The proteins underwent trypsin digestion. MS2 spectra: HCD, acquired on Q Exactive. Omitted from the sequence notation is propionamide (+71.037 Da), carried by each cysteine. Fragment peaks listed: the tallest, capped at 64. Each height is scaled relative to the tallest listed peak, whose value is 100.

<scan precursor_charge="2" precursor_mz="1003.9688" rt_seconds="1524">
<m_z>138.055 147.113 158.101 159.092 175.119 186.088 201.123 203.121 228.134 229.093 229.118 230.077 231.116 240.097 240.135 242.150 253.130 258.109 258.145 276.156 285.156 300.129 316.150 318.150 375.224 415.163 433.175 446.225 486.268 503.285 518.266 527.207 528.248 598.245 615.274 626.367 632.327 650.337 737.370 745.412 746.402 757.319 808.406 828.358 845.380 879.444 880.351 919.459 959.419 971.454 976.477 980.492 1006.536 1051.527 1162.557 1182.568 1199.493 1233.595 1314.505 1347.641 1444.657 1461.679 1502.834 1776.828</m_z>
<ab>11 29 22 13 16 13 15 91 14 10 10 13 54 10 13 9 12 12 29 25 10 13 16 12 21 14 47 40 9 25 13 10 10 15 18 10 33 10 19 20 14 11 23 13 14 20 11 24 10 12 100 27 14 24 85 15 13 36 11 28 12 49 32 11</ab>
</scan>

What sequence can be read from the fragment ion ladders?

Precursor m/z 1003.9688, charge 2+, neutral mass 2005.923 Da.

y series (read from the C-terminus; start 19.018, water plus a proton):
y1 147.113: +128.095 = K
y2 276.156: +129.043 = E
y3 375.224: +99.068 = V
y4 503.285: +128.061 = Q
y5 632.327: +129.042 = E
y6 745.412: +113.085 = L/I
y7 919.459: +174.047 = C(+71.04)
y8 976.477: +57.018 = G
y9 1162.557: +186.080 = W
y10 1233.595: +71.038 = A
y11 1347.641: +114.046 = N
y12 1461.679: +114.038 = N
y? 1776.828: +315.149 = a gap that this step does not resolve
What remains between the final y ion and the whole peptide (MH+)? 230.10 = a gap that may be E + T, or M + V (this step gives no order)

The b ladder begins at 1.007 (a proton) and is read from the N-terminus:
b2 231.116: +230.109 = a gap that may be E + T, or M + V (this step gives no order)
b3 318.150: +87.034 = S
b4 433.175: +115.025 = D
b? 845.380: +412.205 = a gap that this step does not resolve

Across the two ladders, b 433.175 to the complement of y 1461.679: 113.08 = L/I

The steps fix <gap 230.109>SDLNNAWGCLEQVEK, where a mass stands for residues that they leave open. L = Leu or Ile.

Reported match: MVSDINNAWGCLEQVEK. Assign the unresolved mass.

- MV: calculated 230.109, observed 230.109
The whole peptide comes to 2005.924 Da, against 2005.923 measured.

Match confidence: 0.99
Peak annotations: 147.113 = y1, 159.092 = imm(W), 186.088 = NA internal, 201.123 = DI-CO internal, 203.121 = a2, 228.134 = IN internal, 229.093 = NN internal, 229.118 = DI internal, 231.116 = b2, 240.097 = EQ-H2O internal, 258.109 = EQ internal, 258.145 = y2-H2O, 276.156 = y2, 300.129 = NNA internal, 316.150 = SDI internal, 318.150 = b3, 375.224 = y3, 415.163 = b4-H2O, 433.175 = b4, 503.285 = y4, 528.248 = b5-H2O, 632.327 = y5, 745.412 = y6, 757.319 = b7-NH3, 828.358 = b8-NH3, 845.380 = b8, 919.459 = y7, 976.477 = y8, 1162.557 = y9, 1233.595 = y10, 1347.641 = y11, 1444.657 = y12-NH3, 1461.679 = y12, 1776.828 = y15